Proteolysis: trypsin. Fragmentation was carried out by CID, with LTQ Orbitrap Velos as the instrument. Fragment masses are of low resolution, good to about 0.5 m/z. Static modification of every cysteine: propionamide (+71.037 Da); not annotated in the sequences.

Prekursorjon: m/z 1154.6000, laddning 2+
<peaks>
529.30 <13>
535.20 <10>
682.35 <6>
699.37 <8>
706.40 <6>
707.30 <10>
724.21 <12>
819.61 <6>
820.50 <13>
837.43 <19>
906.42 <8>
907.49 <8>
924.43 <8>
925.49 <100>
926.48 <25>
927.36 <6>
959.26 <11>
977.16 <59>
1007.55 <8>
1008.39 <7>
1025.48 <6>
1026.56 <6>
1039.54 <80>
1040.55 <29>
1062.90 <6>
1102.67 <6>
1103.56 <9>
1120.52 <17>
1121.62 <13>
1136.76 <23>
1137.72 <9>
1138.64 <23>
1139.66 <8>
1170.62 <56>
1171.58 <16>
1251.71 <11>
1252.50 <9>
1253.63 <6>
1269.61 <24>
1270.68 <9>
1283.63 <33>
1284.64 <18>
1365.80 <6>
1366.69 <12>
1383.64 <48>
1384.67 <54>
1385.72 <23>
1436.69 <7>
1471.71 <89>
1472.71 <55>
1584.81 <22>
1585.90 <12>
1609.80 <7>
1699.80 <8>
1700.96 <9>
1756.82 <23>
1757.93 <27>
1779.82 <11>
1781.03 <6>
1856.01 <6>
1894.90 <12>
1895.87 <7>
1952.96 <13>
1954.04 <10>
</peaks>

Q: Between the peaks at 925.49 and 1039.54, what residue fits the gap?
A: Here the gap is 114.05, a match for asparagine (N) with its residue mass of 114.04.

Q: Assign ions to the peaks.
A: y(5) at 529.30, b(6)-NH3 at 535.20, y(7)-NH3 at 682.35, y(7) at 699.37, b(8)-H2O at 706.40, b(8)-NH3 at 707.30, b(8) at 724.21, b(9)-NH3 at 820.50, b(9) at 837.43, b(10)-H2O at 906.42, b(10) at 924.43, y(9) at 925.49, y(9) isotope at 926.48, y(19) 2+ at 977.16, b(11)-H2O at 1007.55, b(11) at 1025.48, y(10) at 1039.54, y(10) isotope at 1040.55, b(12)-H2O at 1120.52, b(12)-H2O isotope at 1121.62, b(12) at 1138.64, b(12) isotope at 1139.66, y(11) at 1170.62, y(11) isotope at 1171.58, b(13)-H2O at 1251.71, b(13) at 1269.61, b(13) isotope at 1270.68, y(12) at 1283.63, y(12) isotope at 1284.64, b(14)-H2O at 1365.80, b(14)-NH3 or y(13)-H2O at 1366.69, b(14) at 1383.64, y(13) at 1384.67, y(13) isotope at 1385.72, y(14) at 1471.71, y(14) isotope at 1472.71, y(15) at 1584.81, y(15) isotope at 1585.90, b(16) at 1609.80, y(16) at 1699.80, y(16) isotope at 1700.96, y(17) at 1756.82, y(17) isotope at 1757.93, b(18) at 1779.82, y(18) at 1856.01, b(19) at 1894.90, b(19) isotope at 1895.87, y(19) at 1952.96, y(19) isotope at 1954.04

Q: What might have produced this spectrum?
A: ALGNPVGDISTLMNPEAVDGIPK (high, 99%)

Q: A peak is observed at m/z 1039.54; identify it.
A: The ion observed at m/z 1039.54 is y(10). It represents the last 10 residues (NPEAVDGIPK), charge 1+.

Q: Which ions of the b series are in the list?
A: b8, b9, b10, b11, b12, b13, b14, b16, b18 and b19.

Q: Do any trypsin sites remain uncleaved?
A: None present.

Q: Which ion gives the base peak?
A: m/z 925.49 is due to y(9), that is, the last 9 residues (PEAVDGIPK), charge 1+.